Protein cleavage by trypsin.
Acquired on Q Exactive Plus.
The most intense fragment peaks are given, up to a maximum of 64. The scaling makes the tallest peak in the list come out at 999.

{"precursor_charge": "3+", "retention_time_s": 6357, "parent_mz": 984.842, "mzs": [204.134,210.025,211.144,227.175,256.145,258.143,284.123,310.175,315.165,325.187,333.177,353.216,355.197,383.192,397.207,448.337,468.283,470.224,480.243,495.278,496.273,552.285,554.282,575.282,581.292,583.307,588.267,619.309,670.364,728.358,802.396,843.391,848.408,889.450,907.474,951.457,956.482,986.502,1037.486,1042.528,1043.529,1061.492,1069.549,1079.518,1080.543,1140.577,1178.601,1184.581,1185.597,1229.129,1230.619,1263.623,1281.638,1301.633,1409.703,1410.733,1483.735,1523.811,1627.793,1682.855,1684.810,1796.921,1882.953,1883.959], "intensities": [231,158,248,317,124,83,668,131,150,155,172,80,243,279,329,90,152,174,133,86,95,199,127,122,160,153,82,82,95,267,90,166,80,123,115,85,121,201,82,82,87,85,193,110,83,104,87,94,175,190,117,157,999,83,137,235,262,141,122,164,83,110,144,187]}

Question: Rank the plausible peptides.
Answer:
1) LPADVSPINYSLC[+57.0215]LKPDLLDFTFEGK [0.99]

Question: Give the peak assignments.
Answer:
y2	204.134
y3	333.177
y4	480.243
y5	581.292
y6	728.358
y7	843.391
y8	956.482
y9	1069.549
y10	1184.581
y11	1281.638
y14	1682.855
y16	1882.953
y18^2+	1080.543
y20^2+	1185.597
y21^2+	1229.129
b2	211.144
b4	397.207
b5	496.273
b6	583.307
b9	907.474
b17	1883.959
y3-H2O	315.165
y8-NH3^2+	470.224
y11-H2O	1263.623
y15-H2O^2+	889.450
b11-NH3	1140.577
a5	468.283
internal-LL	227.175
internal-PAD	284.123
internal-PIN	325.187
internal-PADV	383.192
internal-PDLLD	554.282
internal-PINYS	575.282

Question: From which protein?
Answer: Aminopeptidase puromycin sensitive (NPEPPS, A0AC11C7S4), residues 56 to 81 (shared; other genes: 1).